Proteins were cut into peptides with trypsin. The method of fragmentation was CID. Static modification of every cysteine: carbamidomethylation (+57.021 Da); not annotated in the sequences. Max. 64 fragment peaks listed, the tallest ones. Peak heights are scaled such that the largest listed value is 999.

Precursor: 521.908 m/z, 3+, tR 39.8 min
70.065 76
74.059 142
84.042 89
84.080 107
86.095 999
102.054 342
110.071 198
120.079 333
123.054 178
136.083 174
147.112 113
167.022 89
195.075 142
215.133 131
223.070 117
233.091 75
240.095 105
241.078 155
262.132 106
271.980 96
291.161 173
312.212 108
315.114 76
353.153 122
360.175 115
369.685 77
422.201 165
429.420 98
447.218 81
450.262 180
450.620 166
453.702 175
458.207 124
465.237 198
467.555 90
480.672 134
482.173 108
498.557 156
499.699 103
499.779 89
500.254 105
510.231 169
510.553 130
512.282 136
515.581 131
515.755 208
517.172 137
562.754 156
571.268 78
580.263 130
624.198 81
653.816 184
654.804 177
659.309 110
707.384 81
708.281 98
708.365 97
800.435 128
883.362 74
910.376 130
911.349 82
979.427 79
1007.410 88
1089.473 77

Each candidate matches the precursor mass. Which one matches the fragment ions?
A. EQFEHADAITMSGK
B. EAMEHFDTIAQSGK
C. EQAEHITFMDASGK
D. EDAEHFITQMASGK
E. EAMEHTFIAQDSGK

A: EQFEHADAITMSGK. The b and y ion matches total 10 for A, 3 for B, 4 for C, 3 for D and 3 for E.

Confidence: 99%
Annotation:
86.095 → imm(L/I)
102.054 → a1
120.079 → imm(F)
515.755 → y10++
110.071 → imm(H)
653.816 → y12++
291.161 → y3
422.201 → y4
562.754 → b10-H2O++
241.078 → b2-NH3
74.059 → y1++
910.376 → b8-H2O
580.263 → y11++
147.112 → y1
84.080 → imm(K-NH3)
262.132 → y5++
240.095 → b2-H2O
911.349 → b8-NH3
447.218 → y9++
707.384 → y7
571.268 → y11-H2O++
233.091 → internal TM